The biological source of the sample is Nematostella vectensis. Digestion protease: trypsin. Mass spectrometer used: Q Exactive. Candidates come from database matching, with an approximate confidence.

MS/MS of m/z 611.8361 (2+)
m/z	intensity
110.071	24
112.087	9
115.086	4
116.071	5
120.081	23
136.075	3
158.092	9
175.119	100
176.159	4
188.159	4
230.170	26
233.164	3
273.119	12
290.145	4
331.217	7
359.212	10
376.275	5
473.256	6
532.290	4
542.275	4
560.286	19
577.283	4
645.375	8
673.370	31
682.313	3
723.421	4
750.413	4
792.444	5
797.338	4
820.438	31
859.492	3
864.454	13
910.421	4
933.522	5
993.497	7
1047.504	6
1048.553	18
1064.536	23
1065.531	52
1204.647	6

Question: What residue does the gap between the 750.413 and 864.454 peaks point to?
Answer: Delta = 114.041; match: asparagine (N) (residue mass 114.043).

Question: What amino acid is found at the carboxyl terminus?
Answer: Arginine, symbol R.

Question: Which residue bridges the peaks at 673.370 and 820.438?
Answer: Gap 147.068: phenylalanine (F), residue mass 147.068.

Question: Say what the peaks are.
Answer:
- y1+, 175.119
- y2+, 290.145
- y6+, 750.413
- y7+, 864.454
- b1+, 359.212
- b2+, 473.256
- b3+, 560.286
- b4+, 673.370
- b5+, 820.438
- b6+, 933.522
- b7+, 1048.553
- y1-NH3+, 158.092
- y2-NH3+, 273.119
- y5-H2O+, 645.375
- b3-H2O+, 542.275
- a1+, 331.217
- a3+, 532.290
- a5+, 792.444
- imm. R-NH3, 112.087
- imm. F, 120.081
- intact tag, 230.170

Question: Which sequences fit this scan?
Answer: [TMT6plex]-ENSLFIDR
Certainty: 99%
Alternatives: none close